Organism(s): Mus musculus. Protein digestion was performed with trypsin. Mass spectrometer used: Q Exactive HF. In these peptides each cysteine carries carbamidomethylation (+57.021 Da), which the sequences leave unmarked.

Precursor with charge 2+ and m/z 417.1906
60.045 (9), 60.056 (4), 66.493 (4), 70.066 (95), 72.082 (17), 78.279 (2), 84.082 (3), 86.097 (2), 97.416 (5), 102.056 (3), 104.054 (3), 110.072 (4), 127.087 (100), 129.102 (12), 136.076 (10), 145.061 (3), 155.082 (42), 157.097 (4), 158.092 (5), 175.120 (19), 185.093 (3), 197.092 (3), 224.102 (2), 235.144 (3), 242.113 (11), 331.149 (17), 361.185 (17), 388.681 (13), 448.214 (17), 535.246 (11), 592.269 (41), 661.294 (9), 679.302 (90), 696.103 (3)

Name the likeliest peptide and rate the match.
GPSGSSGER (firm, 99%)

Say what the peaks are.
127.09: a2+ | 70.07: imm. P | 679.30: y7+ | 155.08: b2+ | 592.27: y6+ | 175.12: y1+ | 448.21: y4+ | 331.15: y7-H2O++ | 361.19: y3+ | 388.68: y8++ | 242.11: b3+ | 535.25: y5+ | 60.05: imm. S | 661.29: y7-H2O+ | 158.09: y1-NH3+ | 157.10: internal PS-CO | 145.06: internal SG | 185.09: internal PS | 102.06: imm. E | 224.10: b3-H2O+

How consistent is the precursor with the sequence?
Error -1.0 ppm vs. calculated m/z 417.1910.

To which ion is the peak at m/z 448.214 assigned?
The signal at m/z 448.214 corresponds to y4+, namely the last 4 residues (SGER), charge 1+.

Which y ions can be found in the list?
y1, y3, y4, y5, y6, y7 and y8.